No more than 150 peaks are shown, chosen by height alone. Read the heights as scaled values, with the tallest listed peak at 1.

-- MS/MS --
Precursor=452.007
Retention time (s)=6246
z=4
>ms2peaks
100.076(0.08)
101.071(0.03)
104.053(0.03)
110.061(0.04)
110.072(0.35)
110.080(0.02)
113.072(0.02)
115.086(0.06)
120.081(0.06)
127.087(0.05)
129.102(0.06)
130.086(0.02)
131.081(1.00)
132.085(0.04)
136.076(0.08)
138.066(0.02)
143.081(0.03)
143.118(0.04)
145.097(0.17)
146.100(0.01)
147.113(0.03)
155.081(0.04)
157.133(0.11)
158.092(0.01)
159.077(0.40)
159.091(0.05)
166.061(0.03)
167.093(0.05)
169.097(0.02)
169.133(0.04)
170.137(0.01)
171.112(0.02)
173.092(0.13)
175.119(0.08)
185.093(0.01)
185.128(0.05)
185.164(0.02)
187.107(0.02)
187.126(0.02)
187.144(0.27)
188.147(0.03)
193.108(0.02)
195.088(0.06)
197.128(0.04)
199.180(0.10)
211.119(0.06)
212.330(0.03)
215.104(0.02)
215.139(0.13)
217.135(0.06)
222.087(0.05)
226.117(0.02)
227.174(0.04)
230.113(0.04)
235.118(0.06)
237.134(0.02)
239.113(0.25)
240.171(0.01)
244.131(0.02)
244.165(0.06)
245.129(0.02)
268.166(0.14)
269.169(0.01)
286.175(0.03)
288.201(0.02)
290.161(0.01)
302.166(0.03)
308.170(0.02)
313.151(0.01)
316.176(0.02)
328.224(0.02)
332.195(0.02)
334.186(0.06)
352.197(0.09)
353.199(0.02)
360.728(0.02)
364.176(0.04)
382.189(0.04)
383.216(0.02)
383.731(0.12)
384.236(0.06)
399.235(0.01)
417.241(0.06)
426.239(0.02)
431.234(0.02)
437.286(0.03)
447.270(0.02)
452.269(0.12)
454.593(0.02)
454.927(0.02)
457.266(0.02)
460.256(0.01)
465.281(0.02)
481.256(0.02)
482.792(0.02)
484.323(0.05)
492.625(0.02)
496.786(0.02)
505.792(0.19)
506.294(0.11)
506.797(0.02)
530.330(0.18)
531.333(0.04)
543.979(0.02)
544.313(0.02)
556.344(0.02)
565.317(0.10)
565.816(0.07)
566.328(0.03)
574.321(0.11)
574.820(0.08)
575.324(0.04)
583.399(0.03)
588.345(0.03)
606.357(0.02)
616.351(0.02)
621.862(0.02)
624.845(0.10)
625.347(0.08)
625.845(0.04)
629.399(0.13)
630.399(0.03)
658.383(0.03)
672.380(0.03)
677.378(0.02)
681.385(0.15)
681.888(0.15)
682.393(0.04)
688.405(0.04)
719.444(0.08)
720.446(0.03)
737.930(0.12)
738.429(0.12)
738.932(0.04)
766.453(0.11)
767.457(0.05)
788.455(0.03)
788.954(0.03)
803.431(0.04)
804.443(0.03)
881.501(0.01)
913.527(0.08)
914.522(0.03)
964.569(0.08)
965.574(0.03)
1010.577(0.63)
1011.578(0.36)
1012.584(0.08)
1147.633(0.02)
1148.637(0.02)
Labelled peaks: H immonium 110.072, AA-CO internal 115.086, F immonium 120.081, a2 131.081, a2 M+1 132.085, AA internal 143.081, AT-CO internal 145.097, AT-CO internal M+1 146.100, AT-H2O internal 155.081, y1-NH3 158.092, b2 159.077, AT internal 173.092, y1 175.119, TL-CO internal 187.144, TL-CO internal M+1 188.147, TL-H2O internal 197.128, LI-CO internal 199.180, TH-CO internal 211.119, TL internal 215.139, PF-CO internal 217.135, AAT-H2O internal 226.117, LI internal 227.174, b3 230.113, HP internal 235.118, HV internal 237.134, TH internal 239.113, AAT internal 244.131, PF internal 245.129, ATL-H2O internal 268.166, ATL-H2O internal M+1 269.169, ATL internal 286.175, y2 288.201, b4-H2O 313.151, TLI internal 328.224, ITH-H2O internal 334.186, ITH internal 352.197, ITH internal M+1 353.199, HPF internal 382.189, y9³⁺ 383.216, y6²⁺ 383.731, y6²⁺ M+1 384.236, y3-H2O 399.235, y3 417.241, b5-H2O 426.239, y11³⁺ 454.593, y11³⁺ M+1 454.927, y7²⁺ 457.266, LITH internal 465.281, PFHV internal 481.256, y8-H2O²⁺ 496.786, y8²⁺ 505.792, y8²⁺ M+1 506.294, y8²⁺ M+2 506.797, y4 530.330, y4 M+1 531.333, y9-H2O²⁺ 565.317, y9-H2O²⁺ M+1 565.816, y9²⁺ 574.321, y9²⁺ M+1 574.820, y9²⁺ M+2 575.324, y10²⁺ 624.845, y10²⁺ M+1 625.347, y10²⁺ M+2 625.845, y5 629.399, y5 M+1 630.399, b7 658.383, y11-H2O²⁺ 672.380, y11²⁺ 681.385, y11²⁺ M+1 681.888, y11²⁺ M+2 682.393, y12²⁺ 737.930, y12²⁺ M+1 738.429, y12²⁺ M+2 738.932, y6 766.453, y6 M+1 767.457, y13²⁺ 788.455, y13²⁺ M+1 788.954, y7 913.527, y7 M+1 914.522, y8 1010.577, y8 M+1 1011.578, y8 M+2 1012.584, y9 1147.633, y9 M+1 1148.637
Top candidate: SAATLITHPFHVIT[Formyl]LR
Confidence: very likely
Formula: C83H133N23O22
Theoretical neutral mass: 1803.9996 Da
Matched intensity: 78%
Organism: Mus musculus
Observed mass: 1803.999 Da
Stretches of unproven order: S1-A2

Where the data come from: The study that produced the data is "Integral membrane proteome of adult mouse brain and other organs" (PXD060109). Organism of origin: Mus musculus. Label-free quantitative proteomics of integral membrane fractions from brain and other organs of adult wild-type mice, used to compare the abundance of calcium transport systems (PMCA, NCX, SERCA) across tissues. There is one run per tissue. Recorded for this sample: genotype: wild type; material: heart; extract: integral membrane fraction (carbonate-extracted); time: adult. Cleaved with trypsin.